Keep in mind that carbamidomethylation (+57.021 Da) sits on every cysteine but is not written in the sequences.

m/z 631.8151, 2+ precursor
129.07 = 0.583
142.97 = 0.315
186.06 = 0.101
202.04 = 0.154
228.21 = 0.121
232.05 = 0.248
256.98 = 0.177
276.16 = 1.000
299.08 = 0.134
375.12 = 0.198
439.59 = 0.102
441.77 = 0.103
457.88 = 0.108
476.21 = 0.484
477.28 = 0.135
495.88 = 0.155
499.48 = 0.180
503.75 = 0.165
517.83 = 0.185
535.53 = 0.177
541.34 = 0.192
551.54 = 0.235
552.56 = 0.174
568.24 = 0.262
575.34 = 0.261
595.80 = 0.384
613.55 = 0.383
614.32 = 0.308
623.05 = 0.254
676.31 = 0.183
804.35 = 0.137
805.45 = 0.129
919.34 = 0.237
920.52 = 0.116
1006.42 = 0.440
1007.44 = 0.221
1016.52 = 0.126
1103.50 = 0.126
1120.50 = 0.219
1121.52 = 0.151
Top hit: AANSDQTVTVKE - firm
Molecular formula: C51H87N15O22; Bond coverage: 9 of 11; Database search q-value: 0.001; Protein match: Brain acid soluble protein 1 (BASP1, P80723); Cleavage: one end was not made by the enzyme; Stretches of unproven order: K11-E12
Fragment assignments: 142.97 (b2) | 256.98 (b3) | 276.16 (y2) | 375.12 (y3) | 476.21 (y4) | 477.28 (y4 iso1) | 503.75 (y9++) | 575.34 (y5) | 623.05 (parent-H2O++) | 676.31 (y6) | 804.35 (y7) | 919.34 (y8) | 920.52 (y8 iso1) | 1006.42 (y9) | 1007.44 (y9 iso1) | 1103.50 (y10-NH3) | 1120.50 (y10) | 1121.52 (y10 iso1)

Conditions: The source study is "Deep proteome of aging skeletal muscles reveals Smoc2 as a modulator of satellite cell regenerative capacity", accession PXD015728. Species: Homo sapiens. Proteolysis was carried out with trypsin. Recorded on Orbitrap Fusion Lumos. Fragments were measured at unit resolution, so match them within 0.5 m/z.